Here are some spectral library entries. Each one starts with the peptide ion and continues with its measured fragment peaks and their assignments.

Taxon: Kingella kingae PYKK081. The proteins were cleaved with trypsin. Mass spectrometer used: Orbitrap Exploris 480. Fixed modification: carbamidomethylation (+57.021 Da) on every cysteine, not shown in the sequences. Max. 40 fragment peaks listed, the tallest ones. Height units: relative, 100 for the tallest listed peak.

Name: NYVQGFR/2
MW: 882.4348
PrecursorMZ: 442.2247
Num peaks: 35
120.081 10 imm. F
123.118 5
130.086 4
136.076 48 imm. Y
146.061 13
158.093 8 y1-NH3
174.339 3
175.119 14 y1
179.675 3
202.107 7
212.105 4
212.934 3
219.148 4
228.329 33
233.092 20
235.144 8
250.119 91 a2
250.487 4
261.085 4 b2-NH3
273.121 4
278.114 12 b2
315.136 5
343.129 6
362.181 8 y3-NH3
377.181 6 b3
379.210 26 y3
489.258 8 y4-H2O
490.240 15 y4-NH3
507.268 63 y4
572.297 4
606.336 100 y5
638.330 4
697.999 4
769.394 5 y6
779.385 53
Assignment confidence: very strong